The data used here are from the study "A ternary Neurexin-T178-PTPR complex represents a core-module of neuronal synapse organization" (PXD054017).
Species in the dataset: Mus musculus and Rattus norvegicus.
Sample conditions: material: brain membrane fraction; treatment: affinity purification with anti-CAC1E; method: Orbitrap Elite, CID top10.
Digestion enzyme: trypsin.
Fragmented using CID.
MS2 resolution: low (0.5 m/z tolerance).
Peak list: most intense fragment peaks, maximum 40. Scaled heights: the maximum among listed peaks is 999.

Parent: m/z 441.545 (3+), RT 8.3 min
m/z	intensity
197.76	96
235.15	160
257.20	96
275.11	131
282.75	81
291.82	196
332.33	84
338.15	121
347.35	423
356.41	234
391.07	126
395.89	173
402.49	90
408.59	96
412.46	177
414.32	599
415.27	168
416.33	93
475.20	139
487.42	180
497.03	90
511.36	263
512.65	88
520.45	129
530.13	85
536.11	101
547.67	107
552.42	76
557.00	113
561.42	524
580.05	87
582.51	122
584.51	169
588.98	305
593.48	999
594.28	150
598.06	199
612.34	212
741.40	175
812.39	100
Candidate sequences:
1) HPDM(+15.99)DEAVHKK [0.99]
Modified residues: oxidation on M4
Elemental formula: C55H87N17O19S
Calculated mass: 1321.6085 Da
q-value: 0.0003
Precursor neutral mass: 1321.613 Da
Order not shown by the fragments: M4-D5, H9-K10
Explained peaks:
235.15	b2
291.82	y5++
332.33	b3-H2O
347.35	y6-H2O++
356.41	y6++
412.46	y3
487.42	y8++
511.36	y4
580.05	b10-H2O++
582.51	y5
588.98	b10++
593.48	y10++
612.34	b5
741.40	b6
812.39	b7